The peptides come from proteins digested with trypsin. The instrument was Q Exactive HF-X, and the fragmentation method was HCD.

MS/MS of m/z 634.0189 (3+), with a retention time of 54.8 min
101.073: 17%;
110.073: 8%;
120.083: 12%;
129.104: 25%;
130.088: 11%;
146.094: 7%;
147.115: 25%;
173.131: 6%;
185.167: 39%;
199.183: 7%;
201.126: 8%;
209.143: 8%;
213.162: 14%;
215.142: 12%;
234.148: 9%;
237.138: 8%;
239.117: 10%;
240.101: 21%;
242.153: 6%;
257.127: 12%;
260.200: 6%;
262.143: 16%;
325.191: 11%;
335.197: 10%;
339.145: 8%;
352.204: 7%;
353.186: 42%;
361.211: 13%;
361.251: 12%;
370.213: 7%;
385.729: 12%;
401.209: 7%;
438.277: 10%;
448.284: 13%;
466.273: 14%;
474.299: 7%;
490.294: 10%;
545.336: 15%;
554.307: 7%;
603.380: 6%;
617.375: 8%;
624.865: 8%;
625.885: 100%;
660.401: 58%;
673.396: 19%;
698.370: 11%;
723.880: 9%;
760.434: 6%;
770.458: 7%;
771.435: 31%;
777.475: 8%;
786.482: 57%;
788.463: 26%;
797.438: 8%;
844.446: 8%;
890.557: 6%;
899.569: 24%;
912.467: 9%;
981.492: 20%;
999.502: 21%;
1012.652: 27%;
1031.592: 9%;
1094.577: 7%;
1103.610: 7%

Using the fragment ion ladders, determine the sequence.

The neutral mass calculated from the precursor m/z 634.0189 and charge 3+ is 1899.035 Da.

y ladder as read from the C-terminus, with water plus a proton (19.018) as the base:
y1 147.115: +128.097 = K
y2 260.200: +113.085 = L/I
y3 361.251: +101.051 = T
y4 490.294: +129.043 = E
y5 603.380: +113.086 = L/I
y6 660.401: +57.021 = G
y7 788.463: +128.062 = Q
y 1103.610: +315.147 = a stretch that the mass alone does not identify
Subtracting the last y ion from MH+: 796.43 = a stretch that the mass alone does not identify

The b ions, taken from the N-terminus, build up from a proton (1.007):
b2 213.162: +212.155 = a gap, perhaps L/I + V
b 698.370: +485.208 = a stretch that the mass alone does not identify
b 797.438: +99.068 = V
b 912.467: +115.029 = D
b 999.502: +87.035 = S

From b 999.502, y 788.463 and the neutral mass: 113.08 = L/I

The steps fix (212.155 Da)(485.208 Da)VDSLQGLETLK, where a mass stands for residues that they leave open. Mass does not tell L from I, so L stands for either.

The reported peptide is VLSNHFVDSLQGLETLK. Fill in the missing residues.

The gap of 212.155 is VL, calculated 212.152.
The gap of 485.208 is SNHF, calculated 485.202.
Total: 1899.010 Da calculated, 1899.035 Da from the precursor.

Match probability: 99%
Explained peaks: 147.115 = y1 +K, 260.200 = y2 +L, 361.251 = y3 +T, 490.294 = y4 +E, 603.380 = y5 +L, 660.401 = y6 +G, 788.463 = y7 +Q, 1103.610 = y10 +DSL, 844.446 = y15++, 213.162 = b2 +VL, 698.370 = b6, 797.438 = b7 +V, 912.467 = b8 +D, 999.502 = b9 +S, 129.104 = y1-H2O, 130.088 = y1-NH3, 237.138 = y4-NH3++, 770.458 = y7-H2O, 771.435 = y7-NH3, 385.729 = y7-H2O++, 981.492 = b9-H2O, 1094.577 = b10-H2O, 185.167 = a2, 339.145 = internal-SNH, 401.209 = internal-GLET, 101.073 = imm(Q), 110.073 = imm(H), 120.083 = imm(F)
Apparently also in the isolation window: QQLILQAIVDK (2+, m/z 634.89): 257.127 = b2, 262.143 = y2, 361.211 = y3, 370.213 = b3, 474.299 = y4, 545.336 = y5, 673.396 = y6, 786.482 = y7, 899.569 = y8, 1012.652 = y9